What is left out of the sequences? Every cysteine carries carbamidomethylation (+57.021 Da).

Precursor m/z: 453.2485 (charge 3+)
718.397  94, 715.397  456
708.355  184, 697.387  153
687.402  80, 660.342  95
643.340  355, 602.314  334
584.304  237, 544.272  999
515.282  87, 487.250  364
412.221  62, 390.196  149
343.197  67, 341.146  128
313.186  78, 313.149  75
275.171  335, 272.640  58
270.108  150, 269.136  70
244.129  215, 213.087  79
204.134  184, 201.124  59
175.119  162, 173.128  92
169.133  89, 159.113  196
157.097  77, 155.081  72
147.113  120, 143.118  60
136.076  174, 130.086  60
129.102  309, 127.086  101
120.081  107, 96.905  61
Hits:
1. KDVTASLVGPDAGK [0.99]
PTMs: none
Chemical formula: C58H100N16O21
Mass error: -0.9 ppm
Explained intensity: 78%
Bond coverage: 11 of 13
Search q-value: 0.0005
Neutral mass: 1356.724 Da
Order not fixed by the main ion series: K1-D2, T4-A5
Peak annotations:
718.397  94 <unassigned>, 715.397  456 <b7>
708.355  184 <unassigned>, 697.387  153 <b7-18>
687.402  80 <a7>, 660.342  95 <unassigned>
643.340  355 <y7>, 602.314  334 <b6>
584.304  237 <b6-18>, 544.272  999 <y6>
515.282  87 <b5>, 487.250  364 <y5>
412.221  62 <unassigned>, 390.196  149 <y4>
343.197  67 <b3>, 341.146  128 <GPDA internal>
313.186  78 <unassigned>, 313.149  75 <unassigned>
275.171  335 <y3>, 272.640  58 <y6^2>
270.108  150 <GPD internal>, 269.136  70 <unassigned>
244.129  215 <b2>, 213.087  79 <PD internal>
204.134  184 <y2>, 201.124  59 <VT internal>
175.119  162 <unassigned>, 173.128  92 <VT-28 internal>
169.133  89 <unassigned>, 159.113  196 <unassigned>
157.097  77 <VG internal>, 155.081  72 <GP internal>
147.113  120 <y1>, 143.118  60 <unassigned>
136.076  174 <unassigned>, 130.086  60 <y1-17>
129.102  309 <y1-18>, 127.086  101 <GP-28 internal>
120.081  107 <unassigned>, 96.905  61 <unassigned>

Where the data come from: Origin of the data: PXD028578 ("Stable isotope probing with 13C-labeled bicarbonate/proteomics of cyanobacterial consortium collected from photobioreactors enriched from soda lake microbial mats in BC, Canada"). The sample was prepared from Phormidium sp. OSCR. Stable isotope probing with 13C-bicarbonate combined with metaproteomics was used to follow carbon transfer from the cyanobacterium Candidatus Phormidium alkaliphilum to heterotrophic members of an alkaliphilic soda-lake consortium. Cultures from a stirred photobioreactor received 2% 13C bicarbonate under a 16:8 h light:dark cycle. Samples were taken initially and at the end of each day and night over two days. Sample details: material: cell pellet; treatment: 13C-bicarbonate (2% 13C); setting: stirred photobioreactor, 16:8 h light:dark. The digestion used trypsin. Measured on Q Exactive (HCD).